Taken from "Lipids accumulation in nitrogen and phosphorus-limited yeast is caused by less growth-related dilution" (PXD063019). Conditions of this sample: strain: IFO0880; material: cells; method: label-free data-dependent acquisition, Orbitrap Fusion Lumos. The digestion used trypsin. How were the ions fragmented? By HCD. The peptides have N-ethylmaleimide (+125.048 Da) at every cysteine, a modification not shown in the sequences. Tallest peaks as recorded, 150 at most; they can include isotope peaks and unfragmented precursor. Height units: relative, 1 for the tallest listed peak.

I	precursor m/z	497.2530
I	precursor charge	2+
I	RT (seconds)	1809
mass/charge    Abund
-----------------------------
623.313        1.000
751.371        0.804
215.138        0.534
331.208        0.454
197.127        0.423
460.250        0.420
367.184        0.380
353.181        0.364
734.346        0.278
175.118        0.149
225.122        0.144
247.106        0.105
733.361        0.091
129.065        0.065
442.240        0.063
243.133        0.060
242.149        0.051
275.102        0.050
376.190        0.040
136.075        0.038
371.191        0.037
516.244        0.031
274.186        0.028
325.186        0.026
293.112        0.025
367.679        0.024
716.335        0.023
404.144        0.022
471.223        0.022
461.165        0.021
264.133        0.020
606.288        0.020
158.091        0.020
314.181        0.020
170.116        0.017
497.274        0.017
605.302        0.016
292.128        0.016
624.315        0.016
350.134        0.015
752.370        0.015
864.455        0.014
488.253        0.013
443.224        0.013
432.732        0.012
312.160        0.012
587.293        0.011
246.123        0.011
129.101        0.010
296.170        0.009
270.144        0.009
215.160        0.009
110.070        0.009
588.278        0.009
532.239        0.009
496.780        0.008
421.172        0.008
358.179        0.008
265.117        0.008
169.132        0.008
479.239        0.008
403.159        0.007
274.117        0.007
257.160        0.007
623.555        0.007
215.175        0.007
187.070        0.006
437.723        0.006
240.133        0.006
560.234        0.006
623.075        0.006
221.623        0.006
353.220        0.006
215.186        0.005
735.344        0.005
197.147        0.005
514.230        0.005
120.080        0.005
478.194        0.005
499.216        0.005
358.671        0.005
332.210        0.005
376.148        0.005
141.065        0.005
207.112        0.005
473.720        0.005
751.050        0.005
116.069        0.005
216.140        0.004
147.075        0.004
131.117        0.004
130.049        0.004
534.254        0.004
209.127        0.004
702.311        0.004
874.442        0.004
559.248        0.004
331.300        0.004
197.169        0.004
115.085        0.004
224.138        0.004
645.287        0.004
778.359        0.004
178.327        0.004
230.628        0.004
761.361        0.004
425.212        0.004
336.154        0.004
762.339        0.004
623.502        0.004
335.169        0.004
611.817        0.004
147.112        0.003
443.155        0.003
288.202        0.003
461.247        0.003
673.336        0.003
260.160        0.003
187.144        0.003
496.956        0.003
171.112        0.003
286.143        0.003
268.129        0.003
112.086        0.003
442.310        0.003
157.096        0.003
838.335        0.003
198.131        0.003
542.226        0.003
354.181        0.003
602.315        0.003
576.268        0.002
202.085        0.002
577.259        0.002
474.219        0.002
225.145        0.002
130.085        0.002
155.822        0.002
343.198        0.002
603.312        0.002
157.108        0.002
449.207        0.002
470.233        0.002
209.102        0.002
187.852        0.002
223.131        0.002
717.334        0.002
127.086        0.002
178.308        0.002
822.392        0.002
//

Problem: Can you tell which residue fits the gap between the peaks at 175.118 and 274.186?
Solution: Difference 99.068, in line with valine (V) (residue mass 99.068).

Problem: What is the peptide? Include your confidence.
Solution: EIQYEGVR (confident, 99%)

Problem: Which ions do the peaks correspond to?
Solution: imm R-17 at 112.086, internal GV-28 at 129.101, imm Y at 136.075, internal GV at 157.096, y1-18 at 157.108, y1-17 at 158.091, y1 at 175.118, internal EG at 187.070, a2 at 215.138, y4-18^2 at 221.623, b2-18 at 225.122, y4^2 at 230.628, internal IQ at 242.149, b2 at 243.133, y2-17 at 257.160, internal QY-28 at 264.133, internal YE-28 at 265.117, y2 at 274.186, internal YE-18 at 275.102, internal QY at 292.128, internal YE at 293.112, y5^2 at 312.160, y3-17 at 314.181, y3 at 331.208, y3 isotope at 332.210, a3 at 343.198, internal YEG at 350.134, b3-18 at 353.181, b3-18 isotope at 354.181, y6-18^2 at 367.184, y6-17^2 at 367.679, b3 at 371.191, y6^2 at 376.190, internal QYE-18 at 403.159, internal QYE at 421.172, y7^2 at 432.732, y4-18 at 442.240, y4-17 at 443.224, y4 at 460.250, internal QYEG at 478.194, b4-18 at 516.244, b4 at 534.254, y5-18 at 605.302, y5-17 at 606.288, y5 at 623.313, y5 isotope at 624.315, b5-18 at 645.287, b6-18 at 702.311, y6-18 at 733.361, y6-17 at 734.346, y6-17 isotope at 735.344, y6 at 751.371, y6 isotope at 752.370, y7 at 864.455

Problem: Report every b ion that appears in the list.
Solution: b2, b3 and b4.

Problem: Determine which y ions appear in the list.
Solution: y1, y2, y3, y4, y5, y6 and y7.

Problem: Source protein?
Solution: Lupus La protein (Rt10032_c02g0814, A0A511K8X4, Rhodotorula toruloides), residues 331 to 338; number of other genes with the same peptide: 2.